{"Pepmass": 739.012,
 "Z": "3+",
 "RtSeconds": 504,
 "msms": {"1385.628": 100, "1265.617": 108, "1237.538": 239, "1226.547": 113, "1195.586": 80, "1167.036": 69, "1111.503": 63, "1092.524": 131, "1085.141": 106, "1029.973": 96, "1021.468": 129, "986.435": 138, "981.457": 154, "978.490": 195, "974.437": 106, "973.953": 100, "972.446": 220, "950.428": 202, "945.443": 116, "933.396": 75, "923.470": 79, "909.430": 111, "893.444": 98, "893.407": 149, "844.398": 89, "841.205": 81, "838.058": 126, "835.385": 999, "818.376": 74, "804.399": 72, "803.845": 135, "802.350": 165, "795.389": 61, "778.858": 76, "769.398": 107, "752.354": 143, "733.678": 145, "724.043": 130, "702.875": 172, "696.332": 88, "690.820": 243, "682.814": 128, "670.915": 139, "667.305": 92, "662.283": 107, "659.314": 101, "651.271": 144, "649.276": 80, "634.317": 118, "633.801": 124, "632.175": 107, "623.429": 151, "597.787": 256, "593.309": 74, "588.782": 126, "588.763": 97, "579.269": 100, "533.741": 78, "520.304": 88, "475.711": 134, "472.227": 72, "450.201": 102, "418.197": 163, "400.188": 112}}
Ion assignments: 667.305 -> y5 | 835.385 -> y7 +PA | 418.197 -> y7 2+ | 950.428 -> y8 +D | 475.711 -> y8 2+ | 1021.468 -> y9 +A | 1237.538 -> y11 +TD | 802.350 -> y14 2+ +HTQ | 972.446 -> y17 2+ +QVL | 1029.973 -> y18 2+ +D | 400.188 -> b3 +[Carbamidomethyl]-VDQ | 978.490 -> b8 | 597.787 -> b10 2+ +TD | 1265.617 -> b11 +A | 690.820 -> b12 2+ +D | 818.376 -> y7-NH3 | 933.396 -> y8-NH3 | 588.782 -> b10-H2O 2+
First choice: [Carbamidomethyl]-VDQVLHTQTDADPAEEYAR (55%) or VD[Carbamidomethyl]QVLHTQTDADPAEEYAR (15%) or other (30%)
The site of the modification is ambiguous.

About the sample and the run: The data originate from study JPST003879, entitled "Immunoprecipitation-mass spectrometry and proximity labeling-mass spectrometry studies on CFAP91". The sample material stems from Mus musculus. Experimental condition: method: nanoLC-MS/MS, timsTOF Pro. Proteins were cut into peptides with trypsin.